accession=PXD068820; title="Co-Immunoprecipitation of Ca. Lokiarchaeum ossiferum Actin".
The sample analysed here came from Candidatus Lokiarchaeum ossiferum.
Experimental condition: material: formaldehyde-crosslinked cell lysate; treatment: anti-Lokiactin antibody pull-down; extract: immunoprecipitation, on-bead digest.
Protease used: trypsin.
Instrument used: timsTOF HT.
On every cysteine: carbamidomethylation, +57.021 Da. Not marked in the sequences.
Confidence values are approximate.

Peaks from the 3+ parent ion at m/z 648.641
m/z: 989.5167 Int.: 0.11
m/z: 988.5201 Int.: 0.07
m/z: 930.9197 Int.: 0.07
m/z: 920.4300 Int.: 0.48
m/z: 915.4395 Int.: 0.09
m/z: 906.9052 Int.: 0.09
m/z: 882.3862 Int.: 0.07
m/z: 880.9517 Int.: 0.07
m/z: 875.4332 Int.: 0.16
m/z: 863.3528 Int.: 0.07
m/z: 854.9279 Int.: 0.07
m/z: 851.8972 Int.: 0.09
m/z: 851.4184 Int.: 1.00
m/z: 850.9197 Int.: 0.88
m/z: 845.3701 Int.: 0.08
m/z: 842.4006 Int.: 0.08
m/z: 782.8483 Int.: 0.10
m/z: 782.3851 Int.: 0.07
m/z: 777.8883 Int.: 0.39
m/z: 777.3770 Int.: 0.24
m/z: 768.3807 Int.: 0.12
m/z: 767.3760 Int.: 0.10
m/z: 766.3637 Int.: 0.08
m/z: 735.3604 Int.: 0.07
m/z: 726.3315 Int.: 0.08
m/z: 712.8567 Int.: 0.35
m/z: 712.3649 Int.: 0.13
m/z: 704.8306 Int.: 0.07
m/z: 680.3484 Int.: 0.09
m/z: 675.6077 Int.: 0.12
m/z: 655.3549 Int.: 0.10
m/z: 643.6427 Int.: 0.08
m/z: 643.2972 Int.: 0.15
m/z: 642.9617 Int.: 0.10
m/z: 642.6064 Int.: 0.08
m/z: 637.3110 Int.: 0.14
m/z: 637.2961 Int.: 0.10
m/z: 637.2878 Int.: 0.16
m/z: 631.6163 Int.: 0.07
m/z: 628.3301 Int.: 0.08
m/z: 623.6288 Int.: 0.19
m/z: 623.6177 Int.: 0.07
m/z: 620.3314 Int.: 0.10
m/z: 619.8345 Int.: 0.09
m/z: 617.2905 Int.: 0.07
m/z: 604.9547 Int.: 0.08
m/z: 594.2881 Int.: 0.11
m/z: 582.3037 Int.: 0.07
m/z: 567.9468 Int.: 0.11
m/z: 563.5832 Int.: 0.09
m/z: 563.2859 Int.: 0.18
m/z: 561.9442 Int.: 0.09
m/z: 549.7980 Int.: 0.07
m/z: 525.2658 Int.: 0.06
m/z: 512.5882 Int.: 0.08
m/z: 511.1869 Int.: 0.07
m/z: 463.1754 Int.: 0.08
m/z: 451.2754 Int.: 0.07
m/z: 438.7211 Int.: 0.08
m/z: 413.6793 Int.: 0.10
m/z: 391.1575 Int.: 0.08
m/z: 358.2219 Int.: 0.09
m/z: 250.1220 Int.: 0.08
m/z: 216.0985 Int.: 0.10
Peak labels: 216.0985 -> a2, 391.1575 -> b3, 563.2859 -> y9 2+, 619.8345 -> y10 2+, 620.3314 -> y10 2+ 13C, 642.9617 -> precursor-NH3 3+, 643.2972 -> precursor-NH3 3+ 13C, 655.3549 -> y11 2+, 712.3649 -> y6, 712.8567 -> y12 2+, 768.3807 -> y13-H2O 2+, 777.3770 -> y13 2+, 842.4006 -> y14-NH3 2+, 850.9197 -> y14 2+, 851.4184 -> y14 2+ 13C, 875.4332 -> y7, 915.4395 -> y15 2+, 988.5201 -> y8
Leading candidate: NEFEDAIHLYEDAIHK [0.99]
PTMs: none
Molecular formula: C87H126N22O29
Share of listed intensity explained: 46%
Bond coverage: 10 of 15
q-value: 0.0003
Species: Candidatus Lokiarchaeum
Measured neutral mass: 1942.901 Da